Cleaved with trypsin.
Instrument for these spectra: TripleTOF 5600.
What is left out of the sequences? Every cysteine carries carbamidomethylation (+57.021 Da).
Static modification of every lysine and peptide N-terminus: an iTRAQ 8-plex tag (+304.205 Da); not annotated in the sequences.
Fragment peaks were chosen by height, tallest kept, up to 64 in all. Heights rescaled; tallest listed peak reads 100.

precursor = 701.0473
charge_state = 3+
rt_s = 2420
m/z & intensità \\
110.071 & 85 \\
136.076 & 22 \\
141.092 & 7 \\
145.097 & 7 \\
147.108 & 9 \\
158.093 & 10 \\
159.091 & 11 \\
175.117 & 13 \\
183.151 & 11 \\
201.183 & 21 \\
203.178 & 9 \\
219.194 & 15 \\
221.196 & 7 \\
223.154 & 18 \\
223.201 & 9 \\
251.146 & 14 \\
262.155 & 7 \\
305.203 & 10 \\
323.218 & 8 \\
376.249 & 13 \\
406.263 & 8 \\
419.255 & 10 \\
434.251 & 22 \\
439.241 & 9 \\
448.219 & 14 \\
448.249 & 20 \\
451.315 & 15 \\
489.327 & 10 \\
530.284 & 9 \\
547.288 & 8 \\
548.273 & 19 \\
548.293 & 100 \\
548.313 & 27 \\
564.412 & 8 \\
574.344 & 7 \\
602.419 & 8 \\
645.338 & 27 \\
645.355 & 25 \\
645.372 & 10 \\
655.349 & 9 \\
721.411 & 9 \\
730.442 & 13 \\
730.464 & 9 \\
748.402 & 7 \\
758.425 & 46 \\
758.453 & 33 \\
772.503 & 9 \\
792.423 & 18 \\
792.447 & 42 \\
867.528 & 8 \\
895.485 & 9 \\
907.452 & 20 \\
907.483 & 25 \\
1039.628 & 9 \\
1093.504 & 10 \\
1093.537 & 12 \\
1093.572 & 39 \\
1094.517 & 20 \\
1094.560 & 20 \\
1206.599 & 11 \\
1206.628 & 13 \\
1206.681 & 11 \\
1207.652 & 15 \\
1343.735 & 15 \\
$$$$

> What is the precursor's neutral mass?
The neutral mass is 2100.120 Da, from (m/z − 1.00728) × 3.

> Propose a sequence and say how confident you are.
1) ENPIHIWDAFTGQLR | 0.99

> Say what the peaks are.
175.117 = y1 +R, 721.411 = y6, 792.447 = y7 +A, 907.452 = y8 +D, 1093.537 = y9 +W, 1206.628 = y10 +I, 434.251 = b1 +E, 548.293 = b2 +N, 645.355 = b3 +P, 758.425 = b4 +I, 895.485 = b5 +H, 448.249 = b5^2, 655.349 = b8^2 +IWD, 158.093 = y1-NH3, 530.284 = b2-H2O, 439.241 = b5-H2O^2, 406.263 = a1, 110.071 = immonium H, 159.091 = immonium W

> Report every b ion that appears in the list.
b1, b2, b3, b4, b5 and b8.

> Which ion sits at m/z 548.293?
m/z 548.293 is due to b2, that is, the first 2 residues (EN), charge 1+.

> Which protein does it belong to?
Telomerase Cajal body protein 1 (WRAP53, A0ABI7Z2Q3), residues 239 to 253.

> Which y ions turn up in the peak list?
y1, y6, y7, y8, y9 and y10.